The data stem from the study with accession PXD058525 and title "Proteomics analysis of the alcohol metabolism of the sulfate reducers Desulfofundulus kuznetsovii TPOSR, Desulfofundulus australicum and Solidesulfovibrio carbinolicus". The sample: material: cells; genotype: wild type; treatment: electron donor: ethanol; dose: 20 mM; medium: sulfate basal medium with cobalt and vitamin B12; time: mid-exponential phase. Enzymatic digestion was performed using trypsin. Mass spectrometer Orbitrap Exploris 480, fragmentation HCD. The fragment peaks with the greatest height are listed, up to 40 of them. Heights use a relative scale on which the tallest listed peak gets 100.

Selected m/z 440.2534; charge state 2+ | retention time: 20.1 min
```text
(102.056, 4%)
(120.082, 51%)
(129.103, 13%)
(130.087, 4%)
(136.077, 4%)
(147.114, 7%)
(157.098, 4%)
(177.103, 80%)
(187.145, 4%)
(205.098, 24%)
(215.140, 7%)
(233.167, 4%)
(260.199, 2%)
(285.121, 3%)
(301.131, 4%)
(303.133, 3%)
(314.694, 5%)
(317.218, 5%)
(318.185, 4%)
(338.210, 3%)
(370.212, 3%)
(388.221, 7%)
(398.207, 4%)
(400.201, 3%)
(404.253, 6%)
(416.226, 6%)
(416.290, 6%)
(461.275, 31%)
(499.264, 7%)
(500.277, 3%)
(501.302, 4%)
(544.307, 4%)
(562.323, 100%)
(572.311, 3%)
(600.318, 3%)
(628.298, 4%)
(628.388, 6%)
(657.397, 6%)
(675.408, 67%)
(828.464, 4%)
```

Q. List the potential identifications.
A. GFITGSGLK
Match confidence: 99%

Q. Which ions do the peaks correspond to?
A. 120.082 [Imm-F] | 129.103 [y1-H2O] | 130.087 [y1-NH3] | 147.114 [y1] | 177.103 [a2] | 187.145 [internal IT-CO] | 205.098 [b2] | 215.140 [internal IT] | 260.199 [y2] | 303.133 [internal TGSG] | 317.218 [y3] | 318.185 [b3] | 338.210 [y7++] | 404.253 [y4] | 461.275 [y5] | 544.307 [y6-H2O] | 562.323 [y6] | 657.397 [y7-H2O] | 675.408 [y7]

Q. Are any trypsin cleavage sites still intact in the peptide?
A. The peptide contains none.

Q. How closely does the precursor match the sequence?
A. Computed m/z 440.2504, giving +6.9 ppm error.

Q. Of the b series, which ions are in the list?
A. b2 and b3.

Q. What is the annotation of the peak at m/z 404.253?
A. It is y4 at m/z 404.253: the last 4 residues (SGLK), charge 1+.